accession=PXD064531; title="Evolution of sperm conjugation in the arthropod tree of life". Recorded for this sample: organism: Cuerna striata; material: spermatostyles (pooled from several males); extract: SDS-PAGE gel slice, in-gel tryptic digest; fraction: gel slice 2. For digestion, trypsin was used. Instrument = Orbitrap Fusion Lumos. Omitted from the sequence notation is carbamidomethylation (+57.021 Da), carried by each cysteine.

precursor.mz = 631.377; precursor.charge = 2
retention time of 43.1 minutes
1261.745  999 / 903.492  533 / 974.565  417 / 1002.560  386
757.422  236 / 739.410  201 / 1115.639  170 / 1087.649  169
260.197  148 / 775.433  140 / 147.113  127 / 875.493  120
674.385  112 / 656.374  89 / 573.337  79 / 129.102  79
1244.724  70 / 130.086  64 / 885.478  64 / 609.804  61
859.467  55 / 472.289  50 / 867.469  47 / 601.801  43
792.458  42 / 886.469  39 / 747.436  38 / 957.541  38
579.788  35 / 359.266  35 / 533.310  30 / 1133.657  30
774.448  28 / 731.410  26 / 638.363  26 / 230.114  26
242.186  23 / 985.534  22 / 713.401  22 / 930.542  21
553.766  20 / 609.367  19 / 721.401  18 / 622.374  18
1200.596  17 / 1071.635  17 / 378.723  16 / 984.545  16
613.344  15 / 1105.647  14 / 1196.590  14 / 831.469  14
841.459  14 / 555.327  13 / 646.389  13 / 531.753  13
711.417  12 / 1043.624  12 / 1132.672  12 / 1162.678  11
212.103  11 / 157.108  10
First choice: RTTITTTQVLK
Certainty: high
Modified residues: none; Monoisotopic mass: 1260.7402 Da; Bonds covered: 8 of 10; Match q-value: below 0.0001; Precursor neutral mass: 1260.739 Da; Residues whose order the peaks leave open: T2-I4
Interpreted peaks:
  129.102 y1-H2O
  130.086 y1-NH3
  147.113 y1
  212.103 internal TQ-H2O
  230.114 internal TQ
  242.186 y2-H2O
  260.197 y2
  359.266 y3
  472.289 b4
  555.327 b5-H2O
  573.337 b5
  622.374 precursor-H2O++
  646.389 a6
  656.374 b6-H2O
  674.385 b6
  747.436 a7
  757.422 b7-H2O
  775.433 b7
  875.493 a8
  885.478 b8-H2O
  886.469 b8-NH3
  903.492 b8
  974.565 a9
  984.545 b9-H2O
  985.534 b9-NH3
  1002.560 b9
  1087.649 a10
  1105.647 y10
  1115.639 b10
  1261.745 precursor